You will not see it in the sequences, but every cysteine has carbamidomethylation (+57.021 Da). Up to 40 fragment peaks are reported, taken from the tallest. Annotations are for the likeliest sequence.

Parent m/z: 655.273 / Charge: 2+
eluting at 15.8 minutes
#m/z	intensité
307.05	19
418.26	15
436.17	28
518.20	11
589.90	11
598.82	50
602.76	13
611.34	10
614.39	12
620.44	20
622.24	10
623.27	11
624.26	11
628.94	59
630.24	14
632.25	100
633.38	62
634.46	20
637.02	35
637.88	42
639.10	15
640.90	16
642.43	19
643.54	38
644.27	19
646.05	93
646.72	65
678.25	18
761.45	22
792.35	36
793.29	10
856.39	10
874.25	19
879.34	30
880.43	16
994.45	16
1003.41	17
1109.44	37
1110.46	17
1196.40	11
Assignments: y2 307.05 | y3 436.17 | y5 632.25 | y6 792.35 | y7 879.34 | y8 994.45 | y9 1109.44 | y10 1196.40 | y10^2 598.82 | b5 518.20 | b6 678.25 | b8 874.25 | b9 1003.41 | y3-H2O 418.26 | y5-H2O 614.39 | y10-H2O^2 589.90 | b8-H2O 856.39 | prec-H2O^2 646.05 | y6 M+1 793.29 | y7 M+1 880.43 | y9 M+1 1110.46
First choice: LSDDSCPVECK
Probability correct: 0.99
Next best: none close
Molecular formula: C51H84N14O22S2 | Monoisotopic mass: 1308.5326 Da | Bond coverage: 8 of 10 | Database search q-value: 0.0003 | Order not fixed by the main ion series: P7-V8, C10-K11

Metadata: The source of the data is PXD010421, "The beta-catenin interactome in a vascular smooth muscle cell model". Organism: Rattus norvegicus. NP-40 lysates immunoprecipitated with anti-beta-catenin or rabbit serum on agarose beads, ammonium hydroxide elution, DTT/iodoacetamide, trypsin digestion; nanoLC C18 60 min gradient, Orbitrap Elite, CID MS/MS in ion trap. The sample: strain: A10 (ATCC CRL-1476); material: aortic vascular smooth muscle cells; medium: high glucose DMEM with 10% fetal bovine serum; treatment: rabbit serum control pull-down; extract: immunoprecipitate eluate. For digestion, trypsin was used. Setup: LTQ Orbitrap Elite, CID. Fragment masses are of low resolution, good to about 0.5 m/z.